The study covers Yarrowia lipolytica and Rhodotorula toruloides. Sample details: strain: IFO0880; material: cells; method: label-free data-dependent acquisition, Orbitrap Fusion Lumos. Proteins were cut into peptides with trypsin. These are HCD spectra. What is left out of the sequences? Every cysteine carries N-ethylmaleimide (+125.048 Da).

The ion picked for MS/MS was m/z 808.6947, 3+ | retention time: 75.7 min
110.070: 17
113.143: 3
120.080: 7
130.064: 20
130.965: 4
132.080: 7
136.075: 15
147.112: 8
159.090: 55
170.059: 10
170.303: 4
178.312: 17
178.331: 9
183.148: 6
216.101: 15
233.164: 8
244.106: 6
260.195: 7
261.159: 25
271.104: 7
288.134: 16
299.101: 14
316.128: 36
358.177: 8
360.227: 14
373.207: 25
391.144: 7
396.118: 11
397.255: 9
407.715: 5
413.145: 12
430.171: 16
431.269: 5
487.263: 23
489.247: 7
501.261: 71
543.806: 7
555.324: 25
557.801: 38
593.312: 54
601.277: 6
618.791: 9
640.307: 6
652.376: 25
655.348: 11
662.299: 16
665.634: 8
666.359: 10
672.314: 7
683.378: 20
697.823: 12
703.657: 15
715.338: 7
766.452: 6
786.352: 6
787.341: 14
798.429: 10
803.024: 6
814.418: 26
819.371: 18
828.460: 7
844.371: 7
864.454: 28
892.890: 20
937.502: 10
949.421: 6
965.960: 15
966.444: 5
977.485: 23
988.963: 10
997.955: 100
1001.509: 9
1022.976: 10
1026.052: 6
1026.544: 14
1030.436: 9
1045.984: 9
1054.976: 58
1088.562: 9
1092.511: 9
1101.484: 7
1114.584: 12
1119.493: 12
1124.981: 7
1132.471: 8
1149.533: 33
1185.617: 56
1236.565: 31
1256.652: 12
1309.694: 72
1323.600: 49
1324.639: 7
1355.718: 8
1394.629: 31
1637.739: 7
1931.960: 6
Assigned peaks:
- y1, 147.11
- y2, 260.20
- y3, 397.26
- y5, 555.32
- y6, 683.38
- y7, 814.42
- y7²⁺, 407.72
- y8, 977.49
- y8²⁺, 489.25
- y9, 1092.51
- y10, 1149.53
- y11, 1236.57
- y11²⁺, 618.79
- y12, 1323.60
- y12²⁺, 662.30
- y13, 1394.63
- y13²⁺, 697.82
- y15, 1637.74
- y15²⁺, 819.37
- y16²⁺, 892.89
- y17²⁺, 949.42
- y18²⁺, 997.96
- y19²⁺, 1054.98
- y19³⁺, 703.66
- y20²⁺, 1119.49
- b2, 316.13
- b3, 430.17
- b5, 640.31
- b6, 787.34
- b7, 844.37
- b8, 1030.44
- b9, 1101.48
- y6-NH3, 666.36
- y18-CH4SO²⁺, 965.96
- y18-H2O²⁺, 988.96
- y19-CH4SO²⁺, 1022.98
- y19-H2O²⁺, 1045.98
- b3-NH3, 413.15
- b8-CH4SO, 966.44
- a2, 288.13
- precursor-NH3³⁺, 803.02
- int(GW), 244.11
- int(PLM[Oxidation]), 358.18
- int(M[Oxidation]GW), 391.14
- int(PLM[Oxidation]GW), 601.28
- int(PLM[Oxidation]GWA), 672.31
- Imm-H, 110.07
- Imm-Y, 136.08
- Imm-W, 159.09
Potential peptides:
  WENPLM[Oxidation]GWASSGDYMQGTHLK, very high
Chemical formula: C107H154N28O33S2 | Calculated mass: 2423.0675 Da | Error: -2.1 ppm | Bond coverage: 19 of 20 | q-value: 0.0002 | Precursor neutral mass: 2423.062 Da | Order taken from the database: G17-T18